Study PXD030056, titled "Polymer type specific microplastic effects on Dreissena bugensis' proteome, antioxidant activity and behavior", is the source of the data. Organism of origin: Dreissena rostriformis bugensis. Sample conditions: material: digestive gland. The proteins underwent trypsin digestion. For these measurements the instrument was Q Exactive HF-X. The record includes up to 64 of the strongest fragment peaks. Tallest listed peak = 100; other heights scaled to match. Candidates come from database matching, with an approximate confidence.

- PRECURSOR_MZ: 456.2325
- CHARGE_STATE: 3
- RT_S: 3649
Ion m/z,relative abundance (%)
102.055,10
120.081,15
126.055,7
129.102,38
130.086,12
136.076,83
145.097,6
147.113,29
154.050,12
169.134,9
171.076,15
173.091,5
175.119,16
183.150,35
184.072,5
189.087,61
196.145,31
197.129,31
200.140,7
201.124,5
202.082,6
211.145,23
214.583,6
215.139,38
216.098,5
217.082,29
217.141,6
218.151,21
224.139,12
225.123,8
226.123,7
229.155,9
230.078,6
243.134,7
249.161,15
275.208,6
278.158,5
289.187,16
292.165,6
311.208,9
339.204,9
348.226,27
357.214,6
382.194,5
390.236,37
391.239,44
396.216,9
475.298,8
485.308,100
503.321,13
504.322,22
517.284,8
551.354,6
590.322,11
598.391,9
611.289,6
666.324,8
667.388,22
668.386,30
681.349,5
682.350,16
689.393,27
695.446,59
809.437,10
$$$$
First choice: NDSQLEELYKK, probability 90%
Mods: none; Monoisotopic mass: 1365.6776 Da; Bond coverage: 5 of 10; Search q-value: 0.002
Fragment matches: y1 +K (147.113), y2 +K (275.208), y4 +LY (551.354), y6 +EE (809.437), b2 +ND (230.078), y1-H2O (129.102), y1-NH3 (130.086), y6-H2O^2 (396.216), y8-NH3^2 (517.284), a2 (202.082), immonium E (102.055), immonium Y (136.076)